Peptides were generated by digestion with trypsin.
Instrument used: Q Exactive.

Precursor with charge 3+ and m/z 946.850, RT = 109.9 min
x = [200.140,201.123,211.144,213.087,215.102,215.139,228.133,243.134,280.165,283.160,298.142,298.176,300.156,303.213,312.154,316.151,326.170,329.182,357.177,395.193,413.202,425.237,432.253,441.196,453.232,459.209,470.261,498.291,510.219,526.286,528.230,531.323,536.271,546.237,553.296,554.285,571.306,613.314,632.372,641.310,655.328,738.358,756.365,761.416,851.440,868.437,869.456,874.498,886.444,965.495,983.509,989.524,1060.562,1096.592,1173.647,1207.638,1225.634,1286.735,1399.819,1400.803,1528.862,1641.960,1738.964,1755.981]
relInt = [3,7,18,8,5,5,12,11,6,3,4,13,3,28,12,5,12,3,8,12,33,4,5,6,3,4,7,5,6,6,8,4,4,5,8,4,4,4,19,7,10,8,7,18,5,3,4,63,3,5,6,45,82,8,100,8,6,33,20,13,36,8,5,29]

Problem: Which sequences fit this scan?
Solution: VDPISDIETINLELILADLETVEKR (99%)

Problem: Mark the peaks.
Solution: {"303.213": "y2 +KR", "432.253": "y3 +E", "531.323": "y4 +V", "632.372": "y5 +T", "761.416": "y6 +E", "874.498": "y7 +L", "989.524": "y8 +D", "1060.562": "y9 +A", "1173.647": "y10 +L", "1286.735": "y11 +I", "1399.819": "y12 +L", "1528.862": "y13 +E", "1755.981": "y15 +NL", "215.102": "b2 +VD", "312.154": "b3 +P", "425.237": "b4 +I", "1738.964": "y15-17", "200.140": "int. IN-28", "201.123": "int. IS", "211.144": "int. PI", "213.087": "int. DP", "215.139": "int. TI", "228.133": "int. IN", "243.134": "int. IE", "280.165": "int. PIS-18", "298.142": "int. ISD-18", "298.176": "int. PIS", "300.156": "int. LAD", "316.151": "int. ISD", "326.170": "int. DPI", "329.182": "int. TIN", "357.177": "int. NLE", "413.202": "int. DPIS", "459.209": "int. DIET", "470.261": "int. INLE", "526.286": "int. PISDI", "655.328": "int. PISDIE"}

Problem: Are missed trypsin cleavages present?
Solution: Yes: after K24 (1 in all).